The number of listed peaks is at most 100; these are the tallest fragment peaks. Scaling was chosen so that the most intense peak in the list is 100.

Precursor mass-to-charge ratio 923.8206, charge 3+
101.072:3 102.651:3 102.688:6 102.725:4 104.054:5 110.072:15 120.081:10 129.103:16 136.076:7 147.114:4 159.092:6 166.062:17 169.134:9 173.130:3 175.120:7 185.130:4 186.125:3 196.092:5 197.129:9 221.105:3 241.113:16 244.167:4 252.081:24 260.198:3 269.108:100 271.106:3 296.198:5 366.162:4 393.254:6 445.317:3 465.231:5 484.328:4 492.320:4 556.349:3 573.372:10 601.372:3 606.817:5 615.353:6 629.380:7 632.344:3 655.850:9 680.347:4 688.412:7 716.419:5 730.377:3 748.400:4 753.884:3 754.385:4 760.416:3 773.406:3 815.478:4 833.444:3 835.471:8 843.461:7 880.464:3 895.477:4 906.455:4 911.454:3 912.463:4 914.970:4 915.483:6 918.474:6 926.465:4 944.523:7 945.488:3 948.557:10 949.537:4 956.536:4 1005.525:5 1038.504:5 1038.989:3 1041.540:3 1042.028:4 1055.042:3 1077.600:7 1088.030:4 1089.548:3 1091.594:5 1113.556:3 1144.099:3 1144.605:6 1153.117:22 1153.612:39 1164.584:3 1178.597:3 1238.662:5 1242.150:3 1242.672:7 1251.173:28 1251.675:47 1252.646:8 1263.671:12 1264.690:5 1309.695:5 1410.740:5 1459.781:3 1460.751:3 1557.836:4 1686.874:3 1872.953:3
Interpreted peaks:
y1: 147.114
y2: 260.198
y4: 445.317
y5: 573.372
y6: 688.412
y7: 835.471
y8: 948.557
y9: 1077.600
y10: 1263.671
y10++: 632.344
y11: 1410.740
y12: 1557.836
y13: 1686.874
y15: 1872.953
y16++: 1005.525
y17++: 1055.042
y19++: 1153.117
y21++: 1251.173
b2: 269.108
b3: 366.162
b4: 465.231
b7: 760.416
b11++: 606.817
b12++: 680.347
b13++: 753.884
b15++: 911.454
b17++: 1041.540
y1-H2O: 129.103
y5-NH3: 556.349
y19-H2O++: 1144.099
y19-NH3++: 1144.605
y21-H2O++: 1242.150
y21-NH3++: 1242.672
a2: 241.113
PV-CO internal: 169.134
GK internal: 186.125
PV internal: 197.129
VPV internal: 296.198
PVPV internal: 393.254
PVPVV internal: 492.320
PVPVVH internal: 629.380
Q immonium: 101.072
M immonium: 104.054
H immonium: 110.072
F immonium: 120.081
W immonium: 159.092
b13++ isotope: 754.385
y19++ isotope: 1153.612
y21++ isotope: 1251.675
Peptide: MHPVPVVHSVEFFWELFDQGKIK 99%
Modifications: none | Elemental formula: C133H193N31O32S | Mass error: +9.1 ppm | Share of listed intensity explained: 66% | Bond coverage: 18 of 22 | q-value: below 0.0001 | Species: Nitratidesulfovibrio vulgaris | Precursor neutral mass: 2768.440 Da | Order taken from the database: M1-H2, P5-V6, S9-V10, G20-K21

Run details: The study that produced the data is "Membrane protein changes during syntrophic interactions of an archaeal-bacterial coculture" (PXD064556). Species listed for the study: Nitratidesulfovibrio vulgaris str. Hildenborough and Methanococcus maripaludis S2. Sample details: material: whole cells; medium: CCMA medium, anaerobic, 37 °C; time: stationary phase. Digestion of the proteins employed trypsin. MS2 spectra: HCD, acquired on Orbitrap Exploris 480.